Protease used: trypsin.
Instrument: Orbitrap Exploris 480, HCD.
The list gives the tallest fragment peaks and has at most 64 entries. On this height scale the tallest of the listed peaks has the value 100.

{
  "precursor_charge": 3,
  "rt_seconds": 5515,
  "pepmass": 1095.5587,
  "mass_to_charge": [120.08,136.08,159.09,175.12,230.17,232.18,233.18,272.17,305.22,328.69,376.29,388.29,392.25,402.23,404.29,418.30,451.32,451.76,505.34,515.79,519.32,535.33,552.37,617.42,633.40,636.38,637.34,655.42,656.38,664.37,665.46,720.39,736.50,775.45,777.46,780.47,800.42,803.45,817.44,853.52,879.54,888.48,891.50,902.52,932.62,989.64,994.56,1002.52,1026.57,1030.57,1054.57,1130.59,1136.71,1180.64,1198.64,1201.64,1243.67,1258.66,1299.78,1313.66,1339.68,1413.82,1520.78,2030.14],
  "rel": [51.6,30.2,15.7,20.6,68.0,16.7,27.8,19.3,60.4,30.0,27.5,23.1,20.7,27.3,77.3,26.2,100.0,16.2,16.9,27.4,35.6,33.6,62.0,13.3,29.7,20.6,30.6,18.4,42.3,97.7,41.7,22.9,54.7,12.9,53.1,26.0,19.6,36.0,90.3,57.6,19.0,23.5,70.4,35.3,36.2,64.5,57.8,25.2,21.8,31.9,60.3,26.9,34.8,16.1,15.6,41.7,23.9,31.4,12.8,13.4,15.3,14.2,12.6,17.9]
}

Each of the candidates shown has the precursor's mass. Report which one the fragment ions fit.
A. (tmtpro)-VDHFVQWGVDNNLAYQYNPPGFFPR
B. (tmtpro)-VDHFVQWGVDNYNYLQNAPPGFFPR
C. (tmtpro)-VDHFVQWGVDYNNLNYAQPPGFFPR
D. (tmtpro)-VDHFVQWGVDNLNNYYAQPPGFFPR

B

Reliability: 0.99
Peaks accounted for: 175.12 [y1] | 272.17 [y2] | 720.39 [y6] | 817.44 [y7] | 888.48 [y8] | 1002.52 [y9] | 1130.59 [y10] | 1243.67 [y11] | 1520.78 [y13] | 404.29 [b1] | 519.32 [b2] | 656.38 [b3] | 328.69 [b3^2] | 803.45 [b4] | 402.23 [b4^2] | 902.52 [b5] | 451.76 [b5^2] | 1030.57 [b6] | 515.79 [b6^2] | 637.34 [b8^2] | 800.42 [y7-17] | 1198.64 [b7-18] | 376.29 [a1] | 775.45 [a4] | 120.08 [immonium F] | 136.08 [immonium Y] | 159.09 [immonium W] | 305.22 [tag ion]